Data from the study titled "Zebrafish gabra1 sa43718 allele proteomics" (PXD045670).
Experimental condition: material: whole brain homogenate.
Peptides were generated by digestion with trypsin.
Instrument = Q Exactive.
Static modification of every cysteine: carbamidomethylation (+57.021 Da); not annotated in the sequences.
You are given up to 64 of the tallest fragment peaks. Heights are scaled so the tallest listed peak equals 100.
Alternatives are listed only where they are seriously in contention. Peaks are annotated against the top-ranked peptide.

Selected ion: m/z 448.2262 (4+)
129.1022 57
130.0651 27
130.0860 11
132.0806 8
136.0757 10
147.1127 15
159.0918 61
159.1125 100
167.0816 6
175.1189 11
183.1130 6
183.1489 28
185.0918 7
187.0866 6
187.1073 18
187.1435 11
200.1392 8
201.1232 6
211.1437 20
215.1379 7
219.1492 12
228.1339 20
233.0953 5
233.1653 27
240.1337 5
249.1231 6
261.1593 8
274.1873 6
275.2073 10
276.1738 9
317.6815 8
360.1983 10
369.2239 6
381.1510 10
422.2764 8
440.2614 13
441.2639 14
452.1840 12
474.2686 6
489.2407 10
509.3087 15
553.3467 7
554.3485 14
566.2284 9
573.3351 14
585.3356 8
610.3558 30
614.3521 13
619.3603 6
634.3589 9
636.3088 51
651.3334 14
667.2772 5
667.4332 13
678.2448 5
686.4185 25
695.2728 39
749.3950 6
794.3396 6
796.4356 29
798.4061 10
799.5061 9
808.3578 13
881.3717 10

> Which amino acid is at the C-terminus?
K = lysine.

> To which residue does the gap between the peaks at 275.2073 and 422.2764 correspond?
The distance between the peaks is 147.0691, which fits the residue mass of phenylalanine (F), 147.0684.

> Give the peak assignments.
147.1127 [y1 +K], 275.2073 [y2 +K], 422.2764 [y3 +F], 509.3087 [y4 +S], 610.3558 [y5 +T], 796.4356 [y6 +W], 187.1073 [b2 +SV], 881.3717 [b8], 129.1022 [y1-18], 130.0860 [y1-17], 159.1125 [a2], 381.1510 [int. DQH], 159.0918 [Imm-W]

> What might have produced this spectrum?
SVDQHANEIWTSFKK (prob. 0.99)